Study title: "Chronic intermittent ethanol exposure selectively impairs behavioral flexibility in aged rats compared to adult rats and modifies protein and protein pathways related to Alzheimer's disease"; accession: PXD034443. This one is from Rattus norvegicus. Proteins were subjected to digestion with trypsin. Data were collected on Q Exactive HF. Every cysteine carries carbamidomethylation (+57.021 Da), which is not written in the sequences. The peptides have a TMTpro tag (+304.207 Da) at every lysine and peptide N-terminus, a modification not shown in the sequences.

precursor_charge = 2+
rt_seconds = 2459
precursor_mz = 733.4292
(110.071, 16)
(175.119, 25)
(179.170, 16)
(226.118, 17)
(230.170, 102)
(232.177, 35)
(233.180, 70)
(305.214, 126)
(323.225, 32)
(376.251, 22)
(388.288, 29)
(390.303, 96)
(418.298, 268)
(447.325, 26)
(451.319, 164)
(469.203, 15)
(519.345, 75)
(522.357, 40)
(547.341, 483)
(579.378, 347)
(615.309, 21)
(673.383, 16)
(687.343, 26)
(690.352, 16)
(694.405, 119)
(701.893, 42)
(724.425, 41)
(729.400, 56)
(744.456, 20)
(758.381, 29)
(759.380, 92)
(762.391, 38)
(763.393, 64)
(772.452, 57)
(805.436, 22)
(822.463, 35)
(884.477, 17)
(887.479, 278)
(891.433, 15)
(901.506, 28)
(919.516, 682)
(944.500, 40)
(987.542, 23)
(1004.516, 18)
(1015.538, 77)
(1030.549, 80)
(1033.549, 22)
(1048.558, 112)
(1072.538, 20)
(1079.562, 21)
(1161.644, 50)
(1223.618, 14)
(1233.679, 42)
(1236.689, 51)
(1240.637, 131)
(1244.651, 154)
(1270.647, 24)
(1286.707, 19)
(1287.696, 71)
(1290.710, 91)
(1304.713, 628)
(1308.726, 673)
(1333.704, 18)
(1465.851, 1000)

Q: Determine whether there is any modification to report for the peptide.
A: No, nothing to report.

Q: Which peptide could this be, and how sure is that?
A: LEPQDGAK (confidence 0.99)

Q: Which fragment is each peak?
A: 226.118 internal PQ; 305.214 whole tag; 390.303 a1; 418.298 b1; 451.319 y1; 469.203 internal PQDGA; 519.345 a2; 522.357 y2; 547.341 b2; 579.378 y3; 694.405 y4; 724.425 precursor-H2O²⁺; 744.456 a4; 772.452 b4; 805.436 y5-NH3; 822.463 y5; 887.479 b5; 901.506 y6-H2O; 919.516 y6; 944.500 b6; 987.542 a7; 1015.538 b7; 1030.549 y7-H2O; 1048.558 y7; 1465.851 precursor

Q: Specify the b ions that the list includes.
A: b1, b2, b4, b5, b6 and b7.

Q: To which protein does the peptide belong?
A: Endoplasmic reticulum metallopeptidase 1 (Ermp1, Q6UPR8), residues 184 to 191 (other genes whose proteins hold it: 1).

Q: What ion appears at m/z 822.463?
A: The identity of the m/z 822.463 peak is y5: the last 5 residues (QDGAK), charge 1+.